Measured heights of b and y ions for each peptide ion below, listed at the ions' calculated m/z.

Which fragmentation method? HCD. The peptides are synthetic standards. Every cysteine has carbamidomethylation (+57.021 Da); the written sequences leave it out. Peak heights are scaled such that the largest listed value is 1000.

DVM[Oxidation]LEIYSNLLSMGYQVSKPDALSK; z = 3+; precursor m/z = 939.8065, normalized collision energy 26
[
147.113 53 = y1
215.103 140 = b2
234.145 123 = y2
362.138 1000 = b3
418.266 123 = y4
475.222 281 = b4
604.265 421 = b5
630.346 316 = y6
717.349 175 = b6
755.882 123 = y14++
758.441 70 = y7
812.424 53 = y15++
845.473 158 = y8
868.966 53 = y16++
880.412 35 = b7
925.988 123 = y17++
944.541 70 = y9
969.504 281 = y18++
1051.035 544 = y19++
1072.600 53 = y10
1107.577 333 = y20++
1172.099 263 = y21++
1194.571 35 = b10
1228.641 175 = y22++
1235.663 35 = y11
1292.684 175 = y12
1351.693 35 = y24++
1423.725 70 = y13
1510.757 140 = y14
1623.841 53 = y15
1745.812 35 = b15
]

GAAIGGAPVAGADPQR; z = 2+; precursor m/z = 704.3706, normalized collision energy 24
[
129.066 20 = b2
175.119 10 = y1
200.103 250 = b3
313.187 130 = b4
370.208 70 = b5
400.230 230 = y3
427.230 60 = b6
455.741 130 = y9++
491.259 20 = y10++
498.267 310 = b7
515.257 40 = y4
548.281 40 = y12++
586.294 20 = y5
595.320 10 = b8
604.823 120 = y13++
640.341 40 = y14++
643.316 120 = y6
694.388 40 = b9
714.353 110 = y7
765.425 30 = b10
813.421 20 = y8
893.484 20 = b12
910.474 1000 = y9
981.511 60 = y10
1008.511 20 = b13
1038.533 160 = y11
1095.554 440 = y12
1208.638 20 = y13
]

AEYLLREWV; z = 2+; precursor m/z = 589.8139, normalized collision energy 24
[
118.086 140 = y1
201.087 610 = b2
304.166 130 = y2
364.150 480 = b3
408.242 10 = y6++
433.208 30 = y3
438.235 20 = b7++
477.234 170 = b4
489.774 360 = y7++
531.274 150 = b8++
554.295 20 = y8++
590.318 280 = b5
702.393 760 = y5
746.420 140 = b6
815.477 570 = y6
875.462 440 = b7
978.541 1000 = y7
1061.542 240 = b8
1107.583 20 = y8
]

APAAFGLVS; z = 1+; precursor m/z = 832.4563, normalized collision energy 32
[
169.097 330 = b2
205.118 80 = y2
240.134 1000 = b3
311.171 630 = b4
458.240 280 = b5
515.261 460 = b6
522.292 40 = y5
593.329 20 = y6
628.345 610 = b7
727.414 170 = b8
761.419 40 = y8
]

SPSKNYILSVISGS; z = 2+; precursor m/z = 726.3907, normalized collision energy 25
[
163.071 72 = y2
185.092 62 = b2
250.103 474 = y3
363.187 495 = y4
400.219 93 = b4
462.256 103 = y5
495.766 330 = b9++
545.301 701 = b10++
549.288 340 = y6
601.843 526 = b11++
645.359 546 = b12++
662.372 206 = y7
677.325 217 = b6
790.409 474 = b7
903.493 577 = b8
990.525 361 = b9
1089.594 1000 = b10
1202.678 546 = b11
]

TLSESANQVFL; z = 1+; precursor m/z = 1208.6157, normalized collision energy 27
[
215.139 50 = b2
279.170 40 = y2
431.214 70 = b4
506.297 60 = y4
518.246 90 = b5
589.283 100 = b6
620.340 90 = y5
703.326 280 = b7
831.384 1000 = b8
930.453 860 = b9
994.484 50 = y9
1077.521 180 = b10
]

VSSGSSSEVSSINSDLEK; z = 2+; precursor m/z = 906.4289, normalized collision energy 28
[
147.113 67 = y1
187.108 53 = b2
276.155 67 = y2
331.161 13 = b4
389.239 67 = y3
418.193 53 = b5
504.266 40 = y4
591.298 120 = y5
705.341 320 = y6
721.300 187 = b8
813.379 107 = y16++
818.425 133 = y7
820.368 120 = b9
856.895 80 = y17++
905.457 320 = y8
907.400 40 = b10
992.490 1000 = y9
1091.558 453 = y10
1220.600 200 = y11
1307.633 240 = y12
1308.591 107 = b14
1394.665 187 = y13
1481.697 67 = y14
1538.718 40 = y15
1625.750 13 = y16
]

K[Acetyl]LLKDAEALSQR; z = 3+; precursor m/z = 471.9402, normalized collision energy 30
[
175.119 100 = y1
195.608 30 = y3++
252.150 60 = y4++
284.197 200 = b2
303.178 100 = y2
320.705 50 = b5++
356.224 90 = b6++
390.210 1000 = y3
397.281 130 = b3
420.745 110 = b7++
456.263 90 = b8++
503.294 590 = y4
509.270 100 = y9++
525.376 20 = b4
556.322 20 = b10++
565.812 110 = y10++
574.331 560 = y5
622.354 50 = y11++
640.403 90 = b5
703.373 100 = y6
711.440 160 = b6
774.410 40 = y7
840.483 190 = b7
889.437 110 = y8
911.520 180 = b8
1017.532 10 = y9
]

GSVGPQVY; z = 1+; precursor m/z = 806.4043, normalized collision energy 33
[
182.081 283 = y1
244.129 109 = b3
301.151 239 = b4
506.261 1000 = y4
526.262 326 = b6
563.282 326 = y5
625.330 326 = b7
662.351 87 = y6
]

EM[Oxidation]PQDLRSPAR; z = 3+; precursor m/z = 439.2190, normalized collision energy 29
[
175.119 50 = y1
277.085 30 = b2
343.209 10 = y3
350.217 400 = y6++
407.730 50 = y7++
430.241 30 = y4
471.759 60 = y8++
520.286 1000 = y9++
]

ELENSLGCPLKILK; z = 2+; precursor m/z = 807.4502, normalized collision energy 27
[
147.113 298 = y1
243.134 175 = b2
260.197 438 = y2
372.177 105 = b3
373.281 228 = y3
486.219 53 = b4
501.376 140 = y4
521.328 35 = y9++
564.844 53 = y10++
573.251 175 = b5
621.313 53 = b11++
621.866 281 = y11++
677.855 175 = b12++
686.387 386 = y12++
711.513 386 = y6
734.397 70 = b13++
742.929 228 = y13++
871.543 175 = y7
903.388 70 = b8
928.565 1000 = y8
1041.649 386 = y9
1113.525 105 = b10
1128.681 263 = y10
1241.620 53 = b11
1242.724 246 = y11
1354.703 316 = b12
1371.766 158 = y12
1467.788 175 = b13
]